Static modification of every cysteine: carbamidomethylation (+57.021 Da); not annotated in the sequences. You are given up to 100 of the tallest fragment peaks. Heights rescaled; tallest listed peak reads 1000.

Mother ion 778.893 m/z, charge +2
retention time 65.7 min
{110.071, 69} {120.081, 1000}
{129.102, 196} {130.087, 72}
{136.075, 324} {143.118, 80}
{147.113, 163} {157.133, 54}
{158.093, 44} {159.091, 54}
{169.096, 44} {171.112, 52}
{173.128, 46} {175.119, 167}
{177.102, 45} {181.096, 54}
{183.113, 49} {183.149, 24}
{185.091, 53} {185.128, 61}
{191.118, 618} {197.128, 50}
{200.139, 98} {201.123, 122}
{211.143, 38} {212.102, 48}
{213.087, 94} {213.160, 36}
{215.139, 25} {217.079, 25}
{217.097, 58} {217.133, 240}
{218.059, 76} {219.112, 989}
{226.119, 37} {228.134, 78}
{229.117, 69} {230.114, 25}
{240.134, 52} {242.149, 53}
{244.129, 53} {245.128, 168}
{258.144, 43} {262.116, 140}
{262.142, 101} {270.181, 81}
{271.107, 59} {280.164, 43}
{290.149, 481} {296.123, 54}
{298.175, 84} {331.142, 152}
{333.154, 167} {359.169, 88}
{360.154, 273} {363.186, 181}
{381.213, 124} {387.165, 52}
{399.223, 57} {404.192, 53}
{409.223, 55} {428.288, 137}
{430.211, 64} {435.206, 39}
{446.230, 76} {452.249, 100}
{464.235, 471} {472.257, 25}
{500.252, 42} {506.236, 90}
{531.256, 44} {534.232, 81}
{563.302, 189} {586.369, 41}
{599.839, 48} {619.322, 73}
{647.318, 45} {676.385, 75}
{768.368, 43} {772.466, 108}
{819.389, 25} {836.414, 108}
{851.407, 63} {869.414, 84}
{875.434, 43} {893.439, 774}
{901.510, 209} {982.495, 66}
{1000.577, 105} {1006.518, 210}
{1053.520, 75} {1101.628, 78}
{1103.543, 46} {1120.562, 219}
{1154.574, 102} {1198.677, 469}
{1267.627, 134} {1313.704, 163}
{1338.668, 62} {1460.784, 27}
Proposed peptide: FAAFNIGCLVTTDK
How sure: 0.99
Not ruled out: none
Modified residues: only the fixed ones
Molecular formula: C70H109N17O21S
Monoisotopic mass: 1555.7705 Da
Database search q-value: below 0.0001
From protein: Uncharacterized protein (PTTT1_LOCUS24177, A0A8J9TMJ5)
Residues the ladder does not order: F1-A2
Fragment matches:
  147.113 y1
  262.142 y2
  363.186 y3
  464.235 y4
  563.302 y5
  676.385 y6
  836.414 y7
  893.439 y8
  1006.518 y9
  1120.562 y10
  1267.627 y11
  1338.668 y12
  219.112 b2
  290.149 b3
  129.102 y1-H2O
  130.087 y1-NH3
  244.129 y2-H2O
  819.389 y7-NH3
  875.434 y8-H2O
  1103.543 y10-NH3
  534.232 b5-NH3
  647.318 b6-NH3
  191.118 a2
  143.118 int IG-CO
  171.112 int IG
  173.128 int VT-CO
  183.113 int VT-H2O
  200.139 int NI-CO
  201.123 int VT
  213.160 int LV
  217.079 int TD
  218.059 int GC
  228.134 int NI
  262.116 int FN
  331.142 int IGC
  333.154 int AFN
  404.192 int AAFN
  430.211 int GCLV
  120.081 imm. F

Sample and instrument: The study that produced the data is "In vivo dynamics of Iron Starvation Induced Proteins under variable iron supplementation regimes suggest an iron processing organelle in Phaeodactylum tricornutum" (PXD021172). organism=Phaeodactylum tricornutum. Conditions of this sample: material: cells. Cleavage enzyme: trypsin. Instrument = Q Exactive Plus.